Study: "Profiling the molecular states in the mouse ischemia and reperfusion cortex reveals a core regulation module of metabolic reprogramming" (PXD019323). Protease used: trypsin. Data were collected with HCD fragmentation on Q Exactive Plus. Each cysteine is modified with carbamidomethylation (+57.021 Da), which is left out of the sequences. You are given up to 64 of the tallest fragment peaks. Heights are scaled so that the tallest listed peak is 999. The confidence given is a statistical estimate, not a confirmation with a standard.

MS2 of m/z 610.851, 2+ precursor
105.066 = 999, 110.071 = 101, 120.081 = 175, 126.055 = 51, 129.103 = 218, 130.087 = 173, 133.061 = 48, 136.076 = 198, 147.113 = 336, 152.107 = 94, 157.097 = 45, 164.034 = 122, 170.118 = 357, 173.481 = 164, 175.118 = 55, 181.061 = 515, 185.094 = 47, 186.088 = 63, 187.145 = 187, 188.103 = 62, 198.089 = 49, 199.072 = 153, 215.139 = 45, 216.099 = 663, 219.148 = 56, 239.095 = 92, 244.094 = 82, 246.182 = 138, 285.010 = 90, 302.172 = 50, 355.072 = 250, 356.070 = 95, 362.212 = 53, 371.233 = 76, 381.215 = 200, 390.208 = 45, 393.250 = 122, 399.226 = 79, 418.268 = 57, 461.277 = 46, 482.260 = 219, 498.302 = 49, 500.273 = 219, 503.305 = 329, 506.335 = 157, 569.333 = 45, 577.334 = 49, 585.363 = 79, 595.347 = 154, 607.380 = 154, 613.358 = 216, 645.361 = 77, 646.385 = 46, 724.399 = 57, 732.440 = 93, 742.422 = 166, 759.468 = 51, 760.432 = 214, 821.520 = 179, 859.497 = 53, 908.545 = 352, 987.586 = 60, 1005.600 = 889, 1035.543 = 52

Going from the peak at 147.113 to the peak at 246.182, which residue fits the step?
Subtraction gives 99.069, which matches the residue mass of valine (V) (99.068).

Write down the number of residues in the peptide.
The peptide has 10 residues.

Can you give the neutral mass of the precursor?
By the relation M = (m/z − 1.00728) × 2, M is 1219.687 Da.

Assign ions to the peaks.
{"y8": 1005.60, "b2": 216.10, "y7": 908.55, "y1": 147.11, "y8++": 503.31, "PSK(hib)T internal": 500.27, "y1-H2O": 129.10, "PSK(hib)TL internal": 613.36, "PSK(hib)-H2O internal": 381.22, "y6": 821.52, "immonium F": 120.08, "y1-NH3": 130.09, "y4": 506.34, "y5": 607.38, "b2-NH3": 199.07, "y2": 246.18, "y3": 393.25, "PSK(hib) internal": 399.23, "a2": 188.10, "y8-H2O": 987.59, "b2-H2O": 198.09, "TLFV internal": 461.28}

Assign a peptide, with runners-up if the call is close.
1. SQPSK(hib)TLFVK (confidence 0.90)